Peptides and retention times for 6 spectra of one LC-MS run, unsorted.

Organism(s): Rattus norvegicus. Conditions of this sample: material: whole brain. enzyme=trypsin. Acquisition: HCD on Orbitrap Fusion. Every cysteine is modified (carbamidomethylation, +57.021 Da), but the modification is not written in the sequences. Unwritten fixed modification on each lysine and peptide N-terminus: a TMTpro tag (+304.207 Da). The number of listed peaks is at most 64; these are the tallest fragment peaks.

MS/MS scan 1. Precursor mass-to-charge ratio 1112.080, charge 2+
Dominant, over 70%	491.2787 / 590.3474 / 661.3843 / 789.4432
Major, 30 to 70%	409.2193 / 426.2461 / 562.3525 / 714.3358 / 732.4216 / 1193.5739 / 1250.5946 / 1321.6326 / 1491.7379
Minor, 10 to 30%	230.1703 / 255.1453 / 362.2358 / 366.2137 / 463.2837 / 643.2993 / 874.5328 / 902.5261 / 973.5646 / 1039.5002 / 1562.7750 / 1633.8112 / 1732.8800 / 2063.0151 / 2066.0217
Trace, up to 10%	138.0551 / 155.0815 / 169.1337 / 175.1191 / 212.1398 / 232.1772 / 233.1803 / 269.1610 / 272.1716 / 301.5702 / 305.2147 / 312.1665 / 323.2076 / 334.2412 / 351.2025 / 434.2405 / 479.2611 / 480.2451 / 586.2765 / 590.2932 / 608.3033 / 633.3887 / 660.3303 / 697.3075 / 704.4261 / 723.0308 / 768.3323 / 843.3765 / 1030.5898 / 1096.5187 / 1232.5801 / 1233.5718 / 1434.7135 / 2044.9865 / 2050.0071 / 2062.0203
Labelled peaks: 175.1191 (y(1)), 272.1716 (y(2)), 426.2461 (y(4)), 586.2765 (y(5)), 643.2993 (y(6)), 714.3358 (y(7)), 843.3765 (y(8)), 1039.5002 (y(10)), 1096.5187 (y(11)), 1193.5739 (y(12)), 1250.5946 (y(13)), 1321.6326 (y(14)), 1434.7135 (y(15)), 1491.7379 (y(16)), 1562.7750 (y(17)), 1633.8112 (y(18)), 1732.8800 (y(19)), 362.2358 (b(1)), 491.2787 (b(2)), 590.3474 (b(3)), 661.3843 (b(4)), 732.4216 (b(5)), 789.4432 (b(6)), 902.5261 (b(7)), 973.5646 (b(8)), 1030.5898 (b(9)), 255.1453 (y(2)-NH3), 312.1665 (y(3)-NH3), 409.2193 (y(4)-NH3), 697.3075 (y(7)-NH3), 1232.5801 (y(13)-H2O), 1233.5718 (y(13)-NH3), 334.2412 (a(1)), 463.2837 (a(2)), 562.3525 (a(3)), 633.3887 (a(4)), 704.4261 (a(5)), 874.5328 (a(7)), 155.0815 (internal GP), 351.2025 (internal PGPV), 480.2451 (internal PGPVE), 305.2147 (intact tag)
First choice: GEVAAGIAGPGPVEAGCPGPR
Reliability: confident
Retention time: 40.4 min

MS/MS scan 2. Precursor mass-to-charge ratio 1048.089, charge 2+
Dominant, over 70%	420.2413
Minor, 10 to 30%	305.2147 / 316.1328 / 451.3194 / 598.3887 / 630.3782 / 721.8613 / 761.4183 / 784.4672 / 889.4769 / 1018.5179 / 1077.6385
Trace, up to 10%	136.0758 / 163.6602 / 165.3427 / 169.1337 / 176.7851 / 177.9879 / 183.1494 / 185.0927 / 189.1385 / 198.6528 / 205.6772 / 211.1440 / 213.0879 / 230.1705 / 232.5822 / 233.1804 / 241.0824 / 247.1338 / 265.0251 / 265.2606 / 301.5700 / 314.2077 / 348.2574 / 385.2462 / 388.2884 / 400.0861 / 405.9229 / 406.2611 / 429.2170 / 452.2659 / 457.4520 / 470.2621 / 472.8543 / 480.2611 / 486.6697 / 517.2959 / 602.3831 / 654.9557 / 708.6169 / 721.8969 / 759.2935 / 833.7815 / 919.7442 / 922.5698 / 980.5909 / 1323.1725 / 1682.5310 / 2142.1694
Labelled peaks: 451.3194 (y(1)), 598.3887 (y(2)), 784.4672 (y(3)), 980.5909 (y(5)), 1077.6385 (y(6)), 420.2413 (b(1)), 517.2959 (b(2)), 630.3782 (b(3)), 761.4183 (b(4)), 889.4769 (b(5)), 1018.5179 (b(6)), 602.3831 (a(3)), 183.1494 (internal PL-CO), 211.1440 (internal PL), 480.2611 (internal PPVW), 305.2147 (intact tag)
First choice: DPLMQEPPVWFK
Reliability: probable
Retention time: 79.2 min

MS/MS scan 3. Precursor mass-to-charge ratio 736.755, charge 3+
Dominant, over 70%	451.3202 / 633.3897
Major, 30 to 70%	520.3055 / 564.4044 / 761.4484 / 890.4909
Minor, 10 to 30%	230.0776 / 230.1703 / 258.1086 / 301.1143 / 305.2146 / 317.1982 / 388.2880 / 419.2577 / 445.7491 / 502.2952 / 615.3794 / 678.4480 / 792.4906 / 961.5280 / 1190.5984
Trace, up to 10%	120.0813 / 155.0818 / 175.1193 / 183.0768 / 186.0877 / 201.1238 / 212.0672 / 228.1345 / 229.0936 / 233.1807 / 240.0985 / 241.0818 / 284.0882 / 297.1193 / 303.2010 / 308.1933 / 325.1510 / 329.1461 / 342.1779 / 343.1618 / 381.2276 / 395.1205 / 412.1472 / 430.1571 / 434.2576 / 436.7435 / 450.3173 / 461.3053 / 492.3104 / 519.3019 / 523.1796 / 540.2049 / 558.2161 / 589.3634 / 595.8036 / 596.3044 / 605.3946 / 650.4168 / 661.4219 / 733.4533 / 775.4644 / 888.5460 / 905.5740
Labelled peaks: 451.3202 (y(1)), 564.4044 (y(2)), 678.4480 (y(3)), 792.4906 (y(4)), 905.5740 (y(5)), 419.2577 (b(1)), 520.3055 (b(2)), 633.3897 (b(3)), 761.4484 (b(4)), 890.4909 (b(5)), 961.5280 (b(6)), 1190.5984 (b(8)), 661.4219 (y(3)-NH3), 775.4644 (y(4)-NH3), 888.5460 (y(5)-NH3), 502.2952 (b(2)-H2O), 615.3794 (b(3)-H2O), 492.3104 (a(2)), 605.3946 (a(3)), 733.4533 (a(4)), 186.0877 (internal AN), 228.1345 (internal LN), 229.0936 (internal NN), 230.0776 (internal ND), 240.0985 (internal QE-H2O), 258.1086 (internal QE), 301.1143 (internal AND), 329.1461 (internal QEA), 342.1779 (internal LNN), 343.1618 (internal NDI), 430.1571 (internal EAND), 305.2146 (intact tag)
First choice: NTLQEANDILNNLK
Reliability: confident
Retention time: 78.6 min

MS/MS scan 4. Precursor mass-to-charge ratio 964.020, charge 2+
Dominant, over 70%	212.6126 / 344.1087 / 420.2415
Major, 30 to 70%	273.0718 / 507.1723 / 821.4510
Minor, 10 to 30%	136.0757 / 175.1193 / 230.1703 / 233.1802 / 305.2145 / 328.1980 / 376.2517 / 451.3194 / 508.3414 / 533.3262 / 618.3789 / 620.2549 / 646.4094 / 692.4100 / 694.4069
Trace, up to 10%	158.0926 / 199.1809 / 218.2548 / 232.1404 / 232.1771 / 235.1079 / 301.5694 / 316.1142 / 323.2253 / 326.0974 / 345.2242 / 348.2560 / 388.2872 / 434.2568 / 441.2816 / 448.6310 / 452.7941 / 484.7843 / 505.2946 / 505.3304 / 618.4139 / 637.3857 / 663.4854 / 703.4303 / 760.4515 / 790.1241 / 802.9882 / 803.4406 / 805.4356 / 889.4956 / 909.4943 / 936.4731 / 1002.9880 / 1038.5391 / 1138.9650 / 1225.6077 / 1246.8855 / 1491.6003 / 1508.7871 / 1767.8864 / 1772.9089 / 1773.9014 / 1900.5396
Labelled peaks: 451.3194 (y(1)), 508.3414 (y(2)), 637.3857 (y(3)), 694.4069 (y(4)), 909.4943 (y(6)), 1038.5391 (y(7)), 420.2415 (b(1)), 533.3262 (b(2)), 646.4094 (b(3)), 703.4303 (b(4)), 760.4515 (b(5)), 889.4956 (b(6)), 805.4356 (y(5)-NH3), 505.3304 (a(2)), 618.4139 (a(3)), 316.1142 (internal GEE), 305.2145 (intact tag)
First choice: DLLGGEESQGEGK
Reliability: confident
Retention time: 36.6 min

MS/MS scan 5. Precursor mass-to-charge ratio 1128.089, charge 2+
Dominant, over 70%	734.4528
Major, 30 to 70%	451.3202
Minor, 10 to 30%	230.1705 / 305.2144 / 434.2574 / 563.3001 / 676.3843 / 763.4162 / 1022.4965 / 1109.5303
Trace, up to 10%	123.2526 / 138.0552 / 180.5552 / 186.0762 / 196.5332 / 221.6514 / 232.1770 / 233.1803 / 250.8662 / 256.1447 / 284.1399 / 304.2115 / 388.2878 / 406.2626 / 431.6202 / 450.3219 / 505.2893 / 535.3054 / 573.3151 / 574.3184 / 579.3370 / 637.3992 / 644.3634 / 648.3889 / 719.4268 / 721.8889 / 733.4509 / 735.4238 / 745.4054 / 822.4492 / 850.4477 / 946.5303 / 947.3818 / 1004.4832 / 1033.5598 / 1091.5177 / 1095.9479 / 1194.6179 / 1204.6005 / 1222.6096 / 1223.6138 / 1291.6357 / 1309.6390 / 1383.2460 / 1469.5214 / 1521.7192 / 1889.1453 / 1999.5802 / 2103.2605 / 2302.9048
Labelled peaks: 451.3202 (y(1)), 637.3992 (y(2)), 734.4528 (y(3)), 946.5303 (y(5)), 1033.5598 (y(6)), 434.2574 (b(1)), 563.3001 (b(2)), 676.3843 (b(3)), 763.4162 (b(4)), 850.4477 (b(5)), 1022.4965 (b(7)), 1109.5303 (b(8)), 1222.6096 (b(9)), 1309.6390 (b(10)), 1521.7192 (b(12)), 745.4054 (b(4)-H2O), 1004.4832 (b(7)-H2O), 1091.5177 (b(8)-H2O), 1204.6005 (b(9)-H2O), 1291.6357 (b(10)-H2O), 406.2626 (a(1)), 535.3054 (a(2)), 648.3889 (a(3)), 735.4238 (a(4)), 822.4492 (a(5)), 1194.6179 (a(9)), 256.1447 (internal PW-CO), 284.1399 (internal PW), 305.2144 (intact tag), 1223.6138 (b(9) M+1)
First choice: EELSSGDSLSPDPWK
Reliability: confident
Retention time: 54.8 min

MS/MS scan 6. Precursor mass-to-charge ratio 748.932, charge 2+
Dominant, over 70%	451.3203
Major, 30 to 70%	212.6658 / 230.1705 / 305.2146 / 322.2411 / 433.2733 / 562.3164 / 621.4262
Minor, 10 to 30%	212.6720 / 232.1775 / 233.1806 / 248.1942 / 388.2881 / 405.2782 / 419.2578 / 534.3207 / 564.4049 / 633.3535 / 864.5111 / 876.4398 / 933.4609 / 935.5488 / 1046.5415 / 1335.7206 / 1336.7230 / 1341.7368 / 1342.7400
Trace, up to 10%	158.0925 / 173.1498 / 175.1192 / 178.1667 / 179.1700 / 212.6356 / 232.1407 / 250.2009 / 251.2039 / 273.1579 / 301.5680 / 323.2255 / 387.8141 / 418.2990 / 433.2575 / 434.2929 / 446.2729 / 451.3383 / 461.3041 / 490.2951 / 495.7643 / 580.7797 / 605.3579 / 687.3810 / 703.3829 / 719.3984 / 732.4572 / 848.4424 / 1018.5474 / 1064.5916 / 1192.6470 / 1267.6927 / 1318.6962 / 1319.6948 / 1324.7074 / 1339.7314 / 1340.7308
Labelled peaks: 451.3203 (y(1)), 564.4049 (y(2)), 621.4262 (y(3)), 864.5111 (y(5)), 935.5488 (y(6)), 1064.5916 (y(7)), 433.2733 (b(1)), 562.3164 (b(2)), 633.3535 (b(3)), 876.4398 (b(5)), 933.4609 (b(6)), 1046.5415 (b(7)), 434.2929 (y(1)-NH3), 732.4572 (y(4)-H2O), 405.2782 (a(1)), 534.3207 (a(2)), 605.3579 (a(3)), 848.4424 (a(5)), 1018.5474 (a(7)), 305.2146 (intact tag)
First choice: QEANEGLK
Reliability: confident
Retention time: 16.3 min